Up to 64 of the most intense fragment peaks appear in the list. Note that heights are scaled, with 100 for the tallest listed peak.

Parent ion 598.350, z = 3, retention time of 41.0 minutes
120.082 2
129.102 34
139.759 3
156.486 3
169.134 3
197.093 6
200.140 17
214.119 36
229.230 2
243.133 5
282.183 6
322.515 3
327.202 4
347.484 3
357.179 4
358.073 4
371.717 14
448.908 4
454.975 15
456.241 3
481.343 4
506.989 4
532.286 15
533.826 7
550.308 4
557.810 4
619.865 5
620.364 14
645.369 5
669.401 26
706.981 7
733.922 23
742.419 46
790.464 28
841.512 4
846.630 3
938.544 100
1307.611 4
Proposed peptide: VNLEVTAKPVPLNSGVR
How sure: 99%
Modifications: none; Monoisotopic mass: 1792.0207 Da; Share of listed intensity explained: 72%; Measured neutral mass: 1792.028 Da
Fragment annotation: 938.54: y9, 742.42: y7, 214.12: b2, 790.46: y15++, 669.40: y13++, 733.92: y14++, 200.14: internal AK, 532.29: y5, 371.72: y7++, 533.83: y10++, 197.09: b2-NH3, 619.87: y12++, 243.13: internal LE, 645.37: y6, 327.20: b3, 357.18: internal NLE, 456.24: b4

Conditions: The biological source of the sample is Homo sapiens. MS2 fragmentation method: HCD.